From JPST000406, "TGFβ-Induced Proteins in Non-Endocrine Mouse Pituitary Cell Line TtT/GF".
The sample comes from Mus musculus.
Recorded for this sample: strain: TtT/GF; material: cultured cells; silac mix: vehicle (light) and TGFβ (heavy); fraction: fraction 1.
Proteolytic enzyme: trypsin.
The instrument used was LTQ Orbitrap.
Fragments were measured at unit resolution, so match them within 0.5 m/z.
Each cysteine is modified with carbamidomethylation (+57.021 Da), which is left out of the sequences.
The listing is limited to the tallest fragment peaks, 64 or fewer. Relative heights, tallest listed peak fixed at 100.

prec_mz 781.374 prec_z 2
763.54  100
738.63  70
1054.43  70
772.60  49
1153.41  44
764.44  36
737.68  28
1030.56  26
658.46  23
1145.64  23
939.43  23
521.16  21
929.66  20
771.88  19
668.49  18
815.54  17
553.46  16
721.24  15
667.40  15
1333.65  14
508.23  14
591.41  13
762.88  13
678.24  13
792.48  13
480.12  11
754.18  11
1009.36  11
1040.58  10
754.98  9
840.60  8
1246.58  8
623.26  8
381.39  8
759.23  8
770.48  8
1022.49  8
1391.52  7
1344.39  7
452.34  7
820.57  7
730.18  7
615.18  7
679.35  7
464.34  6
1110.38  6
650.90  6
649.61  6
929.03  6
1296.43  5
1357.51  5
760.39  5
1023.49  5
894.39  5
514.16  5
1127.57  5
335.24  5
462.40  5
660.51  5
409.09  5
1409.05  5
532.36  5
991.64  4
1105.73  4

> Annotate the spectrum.
772.60 is parent-18^2 | 1030.56 is y8 | 658.46 is y11-18^2 | 1145.64 is y9 | 929.66 is y7 | 668.49 is y5 | 815.54 is y6 | 553.46 is y4 | 667.40 is y11^2 | 1333.65 is y11 | 1009.36 is b9 | 1246.58 is y10 | 452.34 is y3 | 894.39 is b8 | 514.16 is b5-18 | 1127.57 is y9-18 | 532.36 is b5 | 991.64 is b9-18

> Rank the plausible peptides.
1. LDSTDTNFDTWIK[Label:13C(6)] - secure, 99%

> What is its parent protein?
Protein SGT1 homolog (Sugt1, Q9CX34), residues 108 to 120.